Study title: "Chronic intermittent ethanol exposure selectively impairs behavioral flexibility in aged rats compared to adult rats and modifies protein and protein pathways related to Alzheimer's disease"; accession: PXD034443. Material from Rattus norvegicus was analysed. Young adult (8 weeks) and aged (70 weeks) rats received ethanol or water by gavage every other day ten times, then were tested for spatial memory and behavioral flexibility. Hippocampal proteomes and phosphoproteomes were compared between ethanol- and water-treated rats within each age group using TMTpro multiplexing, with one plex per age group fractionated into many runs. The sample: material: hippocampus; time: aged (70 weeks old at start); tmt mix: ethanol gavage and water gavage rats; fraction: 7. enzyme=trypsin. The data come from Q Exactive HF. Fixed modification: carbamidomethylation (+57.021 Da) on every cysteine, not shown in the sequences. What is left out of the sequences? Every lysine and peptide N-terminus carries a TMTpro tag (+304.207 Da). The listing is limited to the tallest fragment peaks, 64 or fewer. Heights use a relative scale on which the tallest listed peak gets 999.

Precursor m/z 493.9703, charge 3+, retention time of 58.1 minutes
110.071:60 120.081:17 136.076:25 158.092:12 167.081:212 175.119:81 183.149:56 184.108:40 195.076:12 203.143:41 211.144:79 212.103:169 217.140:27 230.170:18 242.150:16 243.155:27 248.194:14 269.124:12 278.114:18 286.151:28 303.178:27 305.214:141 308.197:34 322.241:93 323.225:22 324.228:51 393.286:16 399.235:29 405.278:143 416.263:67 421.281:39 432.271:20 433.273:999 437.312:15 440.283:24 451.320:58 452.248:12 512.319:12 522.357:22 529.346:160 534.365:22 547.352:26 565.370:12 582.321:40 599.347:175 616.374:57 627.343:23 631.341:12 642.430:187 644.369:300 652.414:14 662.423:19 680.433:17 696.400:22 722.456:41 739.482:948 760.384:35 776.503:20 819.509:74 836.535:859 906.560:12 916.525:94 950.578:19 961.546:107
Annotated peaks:
| m/z | ion |
|---|---|
| 158.092 | y1-NH3 |
| 175.119 | y1 |
| 183.149 | int PL-CO |
| 184.108 | int PN-CO |
| 211.144 | int PL |
| 212.103 | int PN |
| 242.150 | int LQ |
| 286.151 | y2-NH3 |
| 303.178 | y2 |
| 305.214 | whole tag |
| 308.197 | int PPL |
| 324.228 | int PLI |
| 399.235 | y3-NH3 |
| 405.278 | a1 |
| 416.263 | y3 |
| 421.281 | int PPLI |
| 433.273 | b1 |
| 437.312 | int PLIL |
| 512.319 | b2-H2O |
| 529.346 | y4 |
| 534.365 | int PPLIL |
| 565.370 | int PLILQ |
| 616.374 | a3 |
| 627.343 | b3-NH3 |
| 642.430 | y5 |
| 644.369 | b3 |
| 662.423 | int PPLILQ |
| 722.456 | y6-NH3 |
| 739.482 | y6 |
| 819.509 | y7-NH3 |
| 836.535 | y7 |
| 950.578 | y8 |
Call: QPNPPLILQR - 99%
Elemental formula: C61[13C]7H115N17[15N]2O17 | Calculated mass: 1478.8894 Da | Precursor error: -0.2 ppm | Matched intensity: 78% | Precursor neutral mass: 1478.889 Da